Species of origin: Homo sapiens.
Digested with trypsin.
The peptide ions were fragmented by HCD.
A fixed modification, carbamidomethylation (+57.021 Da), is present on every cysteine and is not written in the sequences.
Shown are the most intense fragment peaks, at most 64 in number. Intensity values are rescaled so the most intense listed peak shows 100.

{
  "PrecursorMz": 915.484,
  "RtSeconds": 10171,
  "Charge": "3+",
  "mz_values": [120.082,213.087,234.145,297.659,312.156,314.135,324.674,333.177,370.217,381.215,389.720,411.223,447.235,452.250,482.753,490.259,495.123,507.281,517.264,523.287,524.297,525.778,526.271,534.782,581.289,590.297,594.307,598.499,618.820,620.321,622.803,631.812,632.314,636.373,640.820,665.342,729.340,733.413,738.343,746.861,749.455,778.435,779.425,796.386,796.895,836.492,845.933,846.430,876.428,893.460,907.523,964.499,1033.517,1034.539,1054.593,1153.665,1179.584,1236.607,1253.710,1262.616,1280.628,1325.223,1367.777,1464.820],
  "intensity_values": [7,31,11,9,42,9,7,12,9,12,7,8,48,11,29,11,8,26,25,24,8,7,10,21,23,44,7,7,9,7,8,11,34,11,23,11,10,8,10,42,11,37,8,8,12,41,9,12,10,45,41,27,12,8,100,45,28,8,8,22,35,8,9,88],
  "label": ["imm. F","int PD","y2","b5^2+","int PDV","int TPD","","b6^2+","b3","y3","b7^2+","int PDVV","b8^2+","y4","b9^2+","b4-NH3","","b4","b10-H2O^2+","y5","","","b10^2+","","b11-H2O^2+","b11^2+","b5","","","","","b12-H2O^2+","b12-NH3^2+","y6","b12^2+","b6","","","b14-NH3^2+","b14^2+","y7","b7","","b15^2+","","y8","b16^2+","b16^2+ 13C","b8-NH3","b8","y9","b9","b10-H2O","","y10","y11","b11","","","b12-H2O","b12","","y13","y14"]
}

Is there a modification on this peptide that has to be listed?
Yes, it is modified: carbamylation on the N-terminus.

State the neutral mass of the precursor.
Using (m/z − 1.00728) × 3, the mass is 2743.430 Da.

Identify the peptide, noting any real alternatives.
(+43.01)-RGIHSAIDASQTPDVVFASILAAFSK (confidence 99%)